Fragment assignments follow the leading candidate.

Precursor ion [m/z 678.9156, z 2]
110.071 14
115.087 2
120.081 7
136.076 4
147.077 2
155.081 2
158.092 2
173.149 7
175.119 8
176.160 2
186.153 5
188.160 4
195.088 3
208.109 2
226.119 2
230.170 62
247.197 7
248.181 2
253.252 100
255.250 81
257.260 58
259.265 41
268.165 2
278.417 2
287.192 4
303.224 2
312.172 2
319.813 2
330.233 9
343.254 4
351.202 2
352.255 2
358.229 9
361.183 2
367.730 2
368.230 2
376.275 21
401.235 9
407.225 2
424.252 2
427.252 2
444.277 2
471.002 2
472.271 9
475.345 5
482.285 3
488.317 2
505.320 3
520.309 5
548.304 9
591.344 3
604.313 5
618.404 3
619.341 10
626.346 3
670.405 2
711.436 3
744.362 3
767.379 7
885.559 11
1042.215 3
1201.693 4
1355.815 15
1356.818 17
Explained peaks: y1 +K(+229.16) = 376.275; y2 +E = 505.320; y3 +L = 618.404; y6 +PGL = 885.559; b1 +(+229.16)-Q = 358.229; b2 +N = 472.271; b4 +PG = 626.346; a1 = 330.233; a2 = 444.277; parent-NH3++ = 670.405; parent = 1356.818; cleaved tag = 230.170
Candidate: (+229.16)-QNPGLLEK(+229.16) (confidence 90%)
Modified residues: a TMT 6/10/11-plex tag on the N-terminus and a TMT 6/10/11-plex tag on K8; Formula: C55[13C]8H107N13[15N]2O17; Calculated mass: 1355.8178 Da; Bonds covered: 6 of 7; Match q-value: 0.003; Precursor neutral mass: 1355.817 Da; Residues whose order the peaks leave open: P3-G4

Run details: The sample comes from Lathyrus oleraceus subsp. oleraceus. Experimental condition: material: seed protein isolate. Digestion enzyme: trypsin. Measurements were performed with Q Exactive as the instrument.